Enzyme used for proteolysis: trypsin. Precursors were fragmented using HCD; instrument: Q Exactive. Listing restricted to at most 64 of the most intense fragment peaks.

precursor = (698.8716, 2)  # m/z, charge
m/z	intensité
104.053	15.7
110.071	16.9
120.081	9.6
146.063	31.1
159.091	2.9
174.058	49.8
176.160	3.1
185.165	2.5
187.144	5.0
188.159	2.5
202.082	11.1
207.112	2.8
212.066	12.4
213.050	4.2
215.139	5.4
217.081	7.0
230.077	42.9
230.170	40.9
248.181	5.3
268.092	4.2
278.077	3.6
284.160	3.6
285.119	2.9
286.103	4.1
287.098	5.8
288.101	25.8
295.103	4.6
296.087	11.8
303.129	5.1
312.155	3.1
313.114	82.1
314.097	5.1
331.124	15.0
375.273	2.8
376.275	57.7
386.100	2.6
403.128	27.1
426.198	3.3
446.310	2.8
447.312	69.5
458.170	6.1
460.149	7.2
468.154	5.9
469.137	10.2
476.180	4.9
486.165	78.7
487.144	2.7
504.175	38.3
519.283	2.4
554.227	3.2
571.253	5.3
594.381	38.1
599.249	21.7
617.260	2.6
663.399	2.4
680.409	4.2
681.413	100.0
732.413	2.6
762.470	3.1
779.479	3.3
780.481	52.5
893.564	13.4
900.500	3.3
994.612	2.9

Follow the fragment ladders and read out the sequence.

The neutral mass of the precursor (m/z 698.8716, 2+) is 1395.729 Da.

We read the y series from the C-terminus, starting from water plus a proton (19.018):
y1 376.275: +357.257 = K(+229.16)
y2 447.312: +71.037 = A
y3 594.381: +147.069 = F
y4 681.413: +87.032 = S
y5 780.481: +99.068 = V
y6 893.564: +113.083 = L/I
y7 994.612: +101.048 = T
End of the y ladder to MH+: 402.12 = a gap of unknown composition

b ions read from the N-terminal end; the starting point is a proton (1.007):
b1 174.058: +173.051 = M with the terminal +42.01
b2 288.101: +114.043 = N
b3 403.128: +115.027 = D
b4 504.175: +101.047 = T
b5 617.260: +113.085 = L/I

Matched to [+42.0106]-MNDTLVSFAK[+229.1629], 1395.727 Da calc. The masses do not tell L from I, so that choice is not read from the ladders.

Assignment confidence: confident
Annotation: 681.413 (y4); 313.114 (int(NDT-H2O)); 486.165 (b4-H2O); 447.312 (y2); 376.275 (y1); 780.481 (y5); 174.058 (b1); 230.077 (int(ND)); 230.170 (whole tag); 504.175 (b4); 594.381 (y3); 146.063 (a1); 403.128 (b3); 288.101 (b2); 599.249 (b5-H2O); 104.053 (immonium M); 331.124 (int(NDT)); 893.564 (y6); 202.082 (int(ND-CO)); 120.081 (immonium F); 217.081 (int(DT)); 215.139 (int(TL)); 187.144 (int(TL-CO)); 476.180 (a4); 762.470 (y5-H2O); 994.612 (y7); 487.144 (b4-NH3); 617.260 (b5); 386.100 (b3-NH3); 663.399 (y4-H2O)